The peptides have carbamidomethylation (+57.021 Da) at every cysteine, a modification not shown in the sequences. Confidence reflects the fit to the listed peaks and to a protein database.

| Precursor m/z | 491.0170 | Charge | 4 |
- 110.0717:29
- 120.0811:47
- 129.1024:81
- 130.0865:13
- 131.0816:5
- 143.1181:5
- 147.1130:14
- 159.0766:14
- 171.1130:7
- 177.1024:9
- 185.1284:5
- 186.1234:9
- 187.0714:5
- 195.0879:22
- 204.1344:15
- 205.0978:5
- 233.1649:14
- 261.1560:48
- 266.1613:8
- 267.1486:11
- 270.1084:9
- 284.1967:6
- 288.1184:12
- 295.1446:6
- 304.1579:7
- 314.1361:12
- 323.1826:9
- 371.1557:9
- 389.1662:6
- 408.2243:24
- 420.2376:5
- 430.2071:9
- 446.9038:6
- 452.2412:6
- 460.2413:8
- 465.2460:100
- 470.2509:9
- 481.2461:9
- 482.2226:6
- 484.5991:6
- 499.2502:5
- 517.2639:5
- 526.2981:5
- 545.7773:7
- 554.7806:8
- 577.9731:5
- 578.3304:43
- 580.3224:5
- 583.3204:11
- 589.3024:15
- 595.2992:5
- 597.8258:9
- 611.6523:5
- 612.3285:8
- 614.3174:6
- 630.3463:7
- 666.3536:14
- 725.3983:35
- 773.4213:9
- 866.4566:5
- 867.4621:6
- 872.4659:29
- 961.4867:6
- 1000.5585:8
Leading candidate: KTGETIHGHKFFIGFGGK - 99%
PTMs: none
Formula: C92H137N25O23
Calculated mass: 1960.0319 Da
Error: +3.6 ppm
Cleavages seen: 15 of 17
Protein match: Ribokinase (RBKS, Q9H477)
Position in protein: 37-54
Protein's organism: Homo sapiens
Observed mass: 1960.039 Da
Residues whose order the peaks leave open: G3-E4, G8-H9
Identified fragments:
- 110.0717:29 = immonium H
- 120.0811:47 = immonium F
- 129.1024:81 = y1-H2O
- 130.0865:13 = y1-NH3
- 131.0816:5 = y3++
- 143.1181:5 = internal IG-CO
- 147.1130:14 = y1
- 159.0766:14 = internal TG
- 171.1130:7 = internal IG
- 177.1024:9 = internal GF-CO
- 185.1284:5 = ?
- 186.1234:9 = y2-H2O
- 187.0714:5 = internal GE
- 195.0879:22 = internal HG
- 204.1344:15 = y2
- 205.0978:5 = internal GF
- 233.1649:14 = ?
- 261.1560:48 = y3
- 266.1613:8 = internal HK
- 267.1486:11 = internal FF-CO
- 270.1084:9 = internal TGE-H2O
- 284.1967:6 = ?
- 288.1184:12 = internal TGE
- 295.1446:6 = internal FF
- 304.1579:7 = ?
- 314.1361:12 = ?
- 323.1826:9 = internal GHK
- 371.1557:9 = ?
- 389.1662:6 = internal TGET
- 408.2243:24 = y4
- 420.2376:5 = ?
- 430.2071:9 = ?
- 446.9038:6 = ?
- 452.2412:6 = ?
- 460.2413:8 = internal HGHK
- 465.2460:100 = y5
- 470.2509:9 = internal GHKF
- 481.2461:9 = b9++
- 482.2226:6 = ?
- 484.5991:6 = ?
- 499.2502:5 = b5-H2O
- 517.2639:5 = b5
- 526.2981:5 = ?
- 545.7773:7 = ?
- 554.7806:8 = ?
- 577.9731:5 = y16+++
- 578.3304:43 = y6
- 580.3224:5 = ?
- 583.3204:11 = ?
- 589.3024:15 = ?
- 595.2992:5 = ?
- 597.8258:9 = y11++
- 611.6523:5 = y17+++
- 612.3285:8 = ?
- 614.3174:6 = ?
- 630.3463:7 = b6
- 666.3536:14 = y12++
- 725.3983:35 = y7
- 773.4213:9 = y14++
- 866.4566:5 = y16++
- 867.4621:6 = ?
- 872.4659:29 = y8
- 961.4867:6 = b9
- 1000.5585:8 = y9

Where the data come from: The analysed material came from Homo sapiens. Fragmentation was carried out by HCD.